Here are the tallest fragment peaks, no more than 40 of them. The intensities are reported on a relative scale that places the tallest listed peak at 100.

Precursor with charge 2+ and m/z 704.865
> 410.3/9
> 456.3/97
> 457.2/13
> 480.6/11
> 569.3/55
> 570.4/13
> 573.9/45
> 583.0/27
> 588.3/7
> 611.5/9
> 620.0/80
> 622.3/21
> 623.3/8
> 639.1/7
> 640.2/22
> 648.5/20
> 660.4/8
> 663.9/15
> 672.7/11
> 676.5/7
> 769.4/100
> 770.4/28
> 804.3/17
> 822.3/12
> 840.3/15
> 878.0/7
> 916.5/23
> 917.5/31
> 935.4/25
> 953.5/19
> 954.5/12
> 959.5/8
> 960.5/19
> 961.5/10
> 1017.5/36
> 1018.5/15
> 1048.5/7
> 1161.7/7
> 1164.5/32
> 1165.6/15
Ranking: {"IMM[Oxidation]TFSIIPS[Formyl]PK": 0.85}
Calculated mass: 1407.7142 Da; Matched intensity: 67%; Bonds covered: 7 of 11; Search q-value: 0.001
Peak annotations: 456.3 is y4, 457.2 is y4 13C, 569.3 is y5, 570.4 is y5 13C, 573.9 is y10-18^2+, 583.0 is y10^2+, 622.3 is b5-18, 640.2 is b5, 648.5 is y11^2+, 769.4 is y7, 770.4 is y7 13C, 840.3 is b7, 916.5 is y8, 935.4 is b8-18, 953.5 is b8, 954.5 is b8 13C, 1017.5 is y9, 1018.5 is y9 13C, 1164.5 is y10

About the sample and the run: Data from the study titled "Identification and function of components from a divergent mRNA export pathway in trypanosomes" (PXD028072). The sample was taken from Trypanosoma cruzi Dm28c. The sample: strain: Dm28c; genotype: wild type. The protease used was trypsin. For these measurements the instrument was LTQ Orbitrap XL ETD. Fragment tolerance: 0.5 m/z.